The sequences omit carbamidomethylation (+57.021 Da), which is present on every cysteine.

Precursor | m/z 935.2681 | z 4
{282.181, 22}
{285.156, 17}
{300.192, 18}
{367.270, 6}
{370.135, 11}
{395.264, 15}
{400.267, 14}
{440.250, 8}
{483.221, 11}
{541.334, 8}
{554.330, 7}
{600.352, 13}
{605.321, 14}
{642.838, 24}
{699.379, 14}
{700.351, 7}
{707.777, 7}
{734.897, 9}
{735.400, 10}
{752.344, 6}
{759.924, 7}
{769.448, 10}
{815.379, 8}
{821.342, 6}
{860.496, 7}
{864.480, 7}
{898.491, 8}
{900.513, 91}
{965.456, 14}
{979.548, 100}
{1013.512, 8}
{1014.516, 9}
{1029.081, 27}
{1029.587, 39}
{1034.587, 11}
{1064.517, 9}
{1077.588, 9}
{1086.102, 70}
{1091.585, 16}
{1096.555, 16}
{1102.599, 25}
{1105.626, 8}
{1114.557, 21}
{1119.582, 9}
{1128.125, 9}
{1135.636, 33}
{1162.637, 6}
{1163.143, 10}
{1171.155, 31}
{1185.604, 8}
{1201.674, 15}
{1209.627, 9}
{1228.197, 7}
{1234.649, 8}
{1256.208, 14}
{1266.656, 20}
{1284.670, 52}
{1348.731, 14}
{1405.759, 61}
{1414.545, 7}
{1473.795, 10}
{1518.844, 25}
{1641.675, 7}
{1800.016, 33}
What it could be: {"VVTLQDLEDTLGIAVNVSAPALLGFVNQFLAERPK": 0.99}
PTMs: none; Elemental formula: C170H277N43O51; Matched intensity: 76%; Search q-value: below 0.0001; Measured neutral mass: 3737.043 Da
Interpreted peaks: b3-H2O at 282.18, int(AVN) at 285.16, b3 at 300.19, b4-H2O at 395.26, y3 at 400.27, b5 at 541.33, y5 at 600.35, y13++ at 759.92, b7 at 769.45, y7 at 860.50, b8 at 898.49, y16++ at 900.51, y18++ at 979.55, b9 at 1013.51, b9 isotope at 1014.52, y19++ at 1029.08, y19++ isotope at 1029.59, y20-NH3++ at 1077.59, y20++ at 1086.10, b10-H2O at 1096.56, y9 at 1102.60, b10 at 1114.56, y21++ at 1135.64, y22-NH3++ at 1162.64, y22-NH3++ isotope at 1163.14, y22++ at 1171.16, y10 at 1201.67, b11-H2O at 1209.63, y24++ at 1256.21, b12-H2O at 1266.66, b12 at 1284.67, y11 at 1348.73, y12 at 1405.76, y13 at 1518.84, y16 at 1800.02

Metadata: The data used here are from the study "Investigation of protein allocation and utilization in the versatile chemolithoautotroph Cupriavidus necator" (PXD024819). Origin (species): Cupriavidus necator H16. Recorded for this sample: strain: H16 (DSM 428); genome: GCA_000009285.2; material: whole cells; setting: chemostat steady state; medium: minimal medium, ammonium limitation (fructose carbon source); dilution rate: 0.20 per hour. Proteolytic enzyme: trypsin. Instrument and fragmentation method: Q Exactive HF, HCD.